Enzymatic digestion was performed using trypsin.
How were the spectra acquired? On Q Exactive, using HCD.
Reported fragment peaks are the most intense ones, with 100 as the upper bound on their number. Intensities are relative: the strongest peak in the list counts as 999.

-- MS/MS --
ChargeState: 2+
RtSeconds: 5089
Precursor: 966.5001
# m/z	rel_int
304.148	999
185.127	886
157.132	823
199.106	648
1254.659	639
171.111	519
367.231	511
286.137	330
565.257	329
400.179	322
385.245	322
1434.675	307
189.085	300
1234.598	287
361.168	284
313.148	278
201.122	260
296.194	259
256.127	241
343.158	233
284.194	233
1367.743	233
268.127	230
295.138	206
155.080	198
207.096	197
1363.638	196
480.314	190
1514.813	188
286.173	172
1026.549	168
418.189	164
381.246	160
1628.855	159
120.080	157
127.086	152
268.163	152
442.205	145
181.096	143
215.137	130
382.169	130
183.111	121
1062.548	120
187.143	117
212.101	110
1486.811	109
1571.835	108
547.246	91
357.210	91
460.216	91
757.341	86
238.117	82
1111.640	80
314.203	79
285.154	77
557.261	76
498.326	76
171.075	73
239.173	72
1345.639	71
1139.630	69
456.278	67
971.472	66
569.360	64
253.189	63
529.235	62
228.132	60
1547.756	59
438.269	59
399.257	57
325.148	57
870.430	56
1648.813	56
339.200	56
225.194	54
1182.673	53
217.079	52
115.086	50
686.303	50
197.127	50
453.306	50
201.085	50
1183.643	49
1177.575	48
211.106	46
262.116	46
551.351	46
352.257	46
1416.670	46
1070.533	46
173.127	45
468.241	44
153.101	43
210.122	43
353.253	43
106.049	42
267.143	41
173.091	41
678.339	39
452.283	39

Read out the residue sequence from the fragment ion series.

Precursor m/z = 966.5001, charge = 2+, neutral mass = 1930.986 Da.

y-ion series, C-terminus onward, starting at 19.018 (water plus a proton):
y1 106.049: +87.031 = S
y2 207.096: +101.047 = T
y3 304.148: +97.052 = P
y4 361.168: +57.020 = G
y5 418.189: +57.021 = G
y6 565.257: +147.068 = F
y7 678.339: +113.082 = L/I
y? 1062.548: +384.209 = an unresolved gap
y? 1177.575: +115.027 = D
y? 1234.598: +57.023 = G
y? 1363.638: +129.040 = E
y? 1434.675: +71.037 = A
y? 1547.756: +113.081 = L/I
y? 1648.813: +101.057 = T
End of the y ladder to MH+: 283.18 = an unresolved gap

Start at 1.007 (a proton) and follow the b series from the N-terminus:
b2 185.127: +184.120 = a gap that may be A + L/I (this step gives no order)
b3 284.194: +99.067 = V
b4 385.245: +101.051 = T
b5 498.326: +113.081 = L/I
b6 569.360: +71.034 = A
b? 1026.549: +457.189 = an unresolved gap
b? 1139.630: +113.081 = L/I
b? 1254.659: +115.029 = D
b? 1367.743: +113.084 = L/I
b? 1514.813: +147.070 = F
b? 1571.835: +57.022 = G
b? 1628.855: +57.020 = G
Delta mass, final b ion to full peptide (MH+ minus water): 285.13 = a gap that may be E + R (this step gives no order)

Across the two ladders, b 1026.549 to the complement of y 1062.548: 156.10 = R

That gives [gap 184.120]VTLAEGDRLDLFGGPTS; these steps do not settle the rest. Read L as L or I.

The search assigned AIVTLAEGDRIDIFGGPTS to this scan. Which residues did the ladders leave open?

- AI: calculated 184.121, observed 184.120
Its calculated mass is 1931.000 Da, and the precursor gives 1930.986.

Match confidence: very strong, 99%
Identified fragments:
y(1): 106.049
F immonium: 120.080
internal-GP-CO: 127.086
internal-GP: 155.080
a(2): 157.132
internal-PT-CO: 171.111
internal-AE-CO: 173.091
internal-VT-CO: 173.127
internal-PT-H2O: 181.096
internal-VT-H2O: 183.111
b(2): 185.127
internal-TL-CO: 187.143
y(2)-H2O: 189.085
internal-TL-H2O: 197.127
internal-PT: 199.106
internal-AE: 201.085
internal-VT: 201.122
y(2): 207.096
internal-GGP: 212.101
internal-TL: 215.137
internal-GPT-H2O: 238.117
internal-GPT: 256.127
internal-FGG: 262.116
internal-TLA-H2O: 268.163
b(3): 284.194
y(3)-H2O: 286.137
internal-TLA: 286.173
internal-IVT-H2O: 296.194
y(3): 304.148
internal-GGPT: 313.148
internal-IVT: 314.203
y(4)-H2O: 343.158
y(4): 361.168
b(4)-H2O: 367.231
b(4): 385.245
y(5)-H2O: 400.179
y(5): 418.189
b(5)-H2O: 480.314
b(5): 498.326
y(6)-H2O: 547.246
b(6)-H2O: 551.351
y(6): 565.257
b(6): 569.360
y(7): 678.339
b(10): 1026.549
y(10): 1062.548
a(11): 1111.640
b(11): 1139.630
y(11): 1177.575
y(12): 1234.598
b(12): 1254.659
y(13)-H2O: 1345.639
y(13): 1363.638
b(13): 1367.743
y(14)-H2O: 1416.670
y(14): 1434.675
a(14): 1486.811
b(14): 1514.813
y(15): 1547.756
b(15): 1571.835
b(16): 1628.855
y(16): 1648.813